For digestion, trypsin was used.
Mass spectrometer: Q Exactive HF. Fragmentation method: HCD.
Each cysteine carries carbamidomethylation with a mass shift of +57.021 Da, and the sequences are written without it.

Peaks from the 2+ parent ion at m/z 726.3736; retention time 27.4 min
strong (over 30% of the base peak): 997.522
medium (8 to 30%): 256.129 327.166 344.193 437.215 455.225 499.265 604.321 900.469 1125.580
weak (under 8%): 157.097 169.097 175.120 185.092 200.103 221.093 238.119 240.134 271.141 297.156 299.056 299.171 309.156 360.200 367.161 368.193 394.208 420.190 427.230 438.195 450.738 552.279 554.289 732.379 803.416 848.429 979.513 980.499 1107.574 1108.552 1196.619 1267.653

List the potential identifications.
SPAAQPPAQPFGQR
Estimated confidence: confident, 99%
Runners-up: none close

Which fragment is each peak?
a2+ at 157.10, internal PA at 169.10, y1+ at 175.12, b2+ at 185.09, internal AQ at 200.10, b3-H2O+ at 238.12, internal PAA at 240.13, b3+ at 256.13, internal AAQ at 271.14, internal AQP at 297.16, a4+ at 299.17, b4-H2O+ at 309.16, b4+ at 327.17, y3+ at 360.20, internal PAAQ at 368.19, internal AQPP at 394.21, a5+ at 427.23, b5-H2O+ at 437.22, b5-NH3+ at 438.20, y8++ at 450.74, b5+ at 455.23, y9++ at 499.27, b6+ at 552.28, y5+ at 604.32, y6+ at 732.38, y7+ at 803.42, b9+ at 848.43, y8+ at 900.47, y9-NH3+ at 980.50, y9+ at 997.52, y10-NH3+ at 1108.55, y10+ at 1125.58, y11+ at 1196.62, y12+ at 1267.65

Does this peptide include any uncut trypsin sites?
It has none.

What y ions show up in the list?
y1, y3, y5, y6, y7, y8, y9, y10, y11 and y12.

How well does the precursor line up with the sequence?
That is an error of +0.6 ppm, since the calculated m/z is 726.3731.